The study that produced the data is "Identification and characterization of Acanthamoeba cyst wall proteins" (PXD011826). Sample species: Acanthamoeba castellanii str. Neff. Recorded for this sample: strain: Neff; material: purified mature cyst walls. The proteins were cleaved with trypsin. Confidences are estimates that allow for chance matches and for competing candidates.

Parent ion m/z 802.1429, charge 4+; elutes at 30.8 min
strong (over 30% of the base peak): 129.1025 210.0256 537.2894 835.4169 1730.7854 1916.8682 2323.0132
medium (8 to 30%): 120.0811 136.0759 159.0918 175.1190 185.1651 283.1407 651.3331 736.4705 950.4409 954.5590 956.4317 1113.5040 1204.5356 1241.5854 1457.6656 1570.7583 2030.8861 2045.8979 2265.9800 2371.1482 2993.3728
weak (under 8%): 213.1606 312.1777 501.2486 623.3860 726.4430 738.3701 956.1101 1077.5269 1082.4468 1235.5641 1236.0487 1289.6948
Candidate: VLKPGQLFGGYEWC(+57.02)LTDKYDPSNPQHR - firm, 99%
Precursor error: -0.8 ppm; Share of listed intensity explained: 75%; Cleavages seen: 19 of 26; From protein: Methyltransferase (ACA1_237870, L8GKC5); Location: 192-218; Organism: Acanthamoeba castellanii; Stretches of unproven order: V1-L2, K3-Q6, G10-Y11, T16-D17, P24-Q25
Ions assigned: 120.08 [imm F], 136.08 [imm Y], 159.09 [imm W], 175.12 [y1], 185.17 [a2], 213.16 [b2], 283.14 [int. PGQ], 312.18 [y2], 537.29 [y4], 623.39 [b6], 651.33 [y5], 736.47 [b7], 738.37 [y6], 835.42 [y7], 950.44 [y8], 1113.50 [y9], 1241.59 [y10], 1289.69 [b12], 1457.67 [y12], 1570.76 [y13], 1730.79 [y14], 1916.87 [y15], 2045.90 [y16], 2265.98 [y18], 2323.01 [y19], 2371.15 [b20], 2993.37 [y25]